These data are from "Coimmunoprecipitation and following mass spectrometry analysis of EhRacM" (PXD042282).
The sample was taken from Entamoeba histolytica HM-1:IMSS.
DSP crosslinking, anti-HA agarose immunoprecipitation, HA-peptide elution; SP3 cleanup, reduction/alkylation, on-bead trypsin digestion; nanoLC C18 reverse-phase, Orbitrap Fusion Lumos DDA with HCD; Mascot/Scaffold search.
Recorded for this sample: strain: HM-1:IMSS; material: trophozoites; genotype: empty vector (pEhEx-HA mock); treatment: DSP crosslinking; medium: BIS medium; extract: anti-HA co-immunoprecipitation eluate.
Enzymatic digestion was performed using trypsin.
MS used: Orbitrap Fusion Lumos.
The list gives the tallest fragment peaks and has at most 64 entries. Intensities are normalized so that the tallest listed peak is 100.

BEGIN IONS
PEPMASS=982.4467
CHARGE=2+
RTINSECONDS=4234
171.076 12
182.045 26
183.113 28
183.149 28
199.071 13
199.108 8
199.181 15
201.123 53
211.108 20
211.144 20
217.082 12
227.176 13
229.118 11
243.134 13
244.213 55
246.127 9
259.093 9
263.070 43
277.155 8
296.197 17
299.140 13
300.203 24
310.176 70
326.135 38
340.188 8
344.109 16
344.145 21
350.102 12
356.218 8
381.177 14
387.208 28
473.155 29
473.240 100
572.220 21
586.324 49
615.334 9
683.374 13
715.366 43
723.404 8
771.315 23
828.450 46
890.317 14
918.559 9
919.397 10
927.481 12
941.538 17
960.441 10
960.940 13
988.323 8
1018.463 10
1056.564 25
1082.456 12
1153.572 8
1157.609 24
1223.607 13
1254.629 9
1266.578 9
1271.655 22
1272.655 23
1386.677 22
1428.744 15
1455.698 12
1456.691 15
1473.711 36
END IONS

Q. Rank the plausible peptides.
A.
1. EVDM(ox)SDNTDILEIYYK: 0.99

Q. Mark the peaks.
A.
| m/z | ion |
|---|---|
| 310.176 | y(2) |
| 473.240 | y(3) |
| 586.324 | y(4) |
| 715.366 | y(5) |
| 828.450 | y(6) |
| 941.538 | y(7) |
| 1056.564 | y(8) |
| 1157.609 | y(9) |
| 1271.655 | y(10) |
| 1386.677 | y(11) |
| 1473.711 | y(12) |
| 229.118 | b(2) |
| 344.145 | b(3) |
| 1254.629 | y(10)-NH3 |
| 1455.698 | y(12)-H2O |
| 1456.691 | y(12)-NH3 |
| 211.108 | b(2)-H2O |
| 326.135 | b(3)-H2O |
| 890.317 | b(8)-H2O |
| 201.123 | a(2) |
| 199.071 | int TD-H2O |
| 199.181 | int IL-CO |
| 217.082 | int TD |
| 227.176 | int IL |
| 243.134 | int LE |
| 263.070 | int DM(ox) |
| 277.155 | int IY |
| 350.102 | int DM(ox)S |
| 356.218 | int ILE |
| 1272.655 | y(10) isotope |

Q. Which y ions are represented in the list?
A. y2, y3, y4, y5, y6, y7, y8, y9, y10, y11 and y12.

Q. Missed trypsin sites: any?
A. It has none.